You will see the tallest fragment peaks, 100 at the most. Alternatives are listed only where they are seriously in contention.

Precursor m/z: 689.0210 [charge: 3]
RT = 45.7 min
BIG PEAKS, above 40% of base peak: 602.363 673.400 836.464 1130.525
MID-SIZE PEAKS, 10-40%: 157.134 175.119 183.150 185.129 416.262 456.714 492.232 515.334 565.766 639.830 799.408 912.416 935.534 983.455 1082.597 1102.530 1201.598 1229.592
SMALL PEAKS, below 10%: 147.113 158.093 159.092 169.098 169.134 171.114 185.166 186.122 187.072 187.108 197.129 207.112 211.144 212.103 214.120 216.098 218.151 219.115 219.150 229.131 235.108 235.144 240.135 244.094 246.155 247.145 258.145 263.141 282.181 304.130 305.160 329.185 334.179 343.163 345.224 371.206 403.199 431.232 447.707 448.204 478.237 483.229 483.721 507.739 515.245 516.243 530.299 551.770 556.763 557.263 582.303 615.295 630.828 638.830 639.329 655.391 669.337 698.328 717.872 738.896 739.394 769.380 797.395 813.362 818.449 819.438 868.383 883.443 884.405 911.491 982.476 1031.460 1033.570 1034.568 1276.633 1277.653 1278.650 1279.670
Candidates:
* VDRPNSQDAFVYASVAVAR (secure)
Share of listed intensity explained: 75%
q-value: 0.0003
Observed mass: 2064.041 Da
Residues the ladder does not order: V1-R3
Fragment ions: y1-NH3 at 158.09, VA internal at 171.11, y1 at 175.12, DA internal at 187.07, a2 at 187.11, YA-CO internal at 207.11, PN internal at 212.10, SQ internal at 216.10, AF internal at 219.12, FV-CO internal at 219.15, y2-NH3 at 229.13, YA internal at 235.11, VY-CO internal at 235.14, ASV-H2O internal at 240.14, QD internal at 244.09, y2 at 246.16, FV internal at 247.15, ASV internal at 258.15, VY internal at 263.14, ASVA internal at 329.19, VYA internal at 334.18, y3 at 345.22, b3 at 371.21, y4 at 416.26, b8-H2O(2+) at 447.71, b8-NH3(2+) at 448.20, b8(2+) at 456.71, b9-H2O(2+) at 483.23, b9-NH3(2+) at 483.72, b9(2+) at 492.23, y5 at 515.33, b10-H2O(2+) at 556.76, b10-H2O(2+) M+1 at 557.26, b10(2+) at 565.77, b5 at 582.30, y6 at 602.36, b11(2+) at 615.30, y7-H2O at 655.39, b6 at 669.34, y7 at 673.40, b7 at 797.40, y15(2+) at 799.41, y8-H2O at 818.45, y8-NH3 at 819.44, y8 at 836.46, b8 at 912.42, y9 at 935.53, b9 at 983.46, y10 at 1082.60, a10 at 1102.53, b10 at 1130.53, a11 at 1201.60, b11 at 1229.59

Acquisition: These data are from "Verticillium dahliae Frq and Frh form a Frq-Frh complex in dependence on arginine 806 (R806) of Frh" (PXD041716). Origin (species): Verticillium dahliae JR2. Recorded for this sample: strain: JR2; material: mycelium; medium: simulated xylem medium (liquid); time: 2 days. Peptides were produced with trypsin as the protease. Fragmentation: HCD; instrument: Q Exactive HF.